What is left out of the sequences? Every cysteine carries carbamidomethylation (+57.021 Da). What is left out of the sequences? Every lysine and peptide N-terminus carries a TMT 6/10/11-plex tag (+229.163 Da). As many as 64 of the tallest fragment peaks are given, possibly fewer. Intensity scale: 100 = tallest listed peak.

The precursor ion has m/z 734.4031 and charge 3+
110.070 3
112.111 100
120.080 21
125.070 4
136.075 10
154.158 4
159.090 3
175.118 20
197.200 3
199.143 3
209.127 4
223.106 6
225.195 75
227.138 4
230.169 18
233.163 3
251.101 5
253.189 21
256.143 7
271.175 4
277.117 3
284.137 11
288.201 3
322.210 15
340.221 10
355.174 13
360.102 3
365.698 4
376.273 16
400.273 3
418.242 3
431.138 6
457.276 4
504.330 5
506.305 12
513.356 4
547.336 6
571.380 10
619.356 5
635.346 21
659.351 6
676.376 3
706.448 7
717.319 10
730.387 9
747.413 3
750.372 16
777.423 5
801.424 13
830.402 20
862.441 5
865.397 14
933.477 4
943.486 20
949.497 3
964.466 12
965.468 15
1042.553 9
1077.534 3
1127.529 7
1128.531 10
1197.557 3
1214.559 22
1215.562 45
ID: EQDDLLVLLADQDQK (90%)
Mods: only the fixed ones | Precursor error: -5.4 ppm | Matched intensity: 17% | Backbone bonds with an ion: 10 of 14
Peak annotations:
230.169 intact tag
365.698 y4-NH3++
376.273 y1
504.330 y2
619.356 y3
717.319 b4
730.387 y4-NH3
747.413 y4
830.402 b5
862.441 y5
933.477 y6
943.486 b6
1042.553 b7

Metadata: The peptides come from proteins digested with trypsin. The fragments were produced by HCD.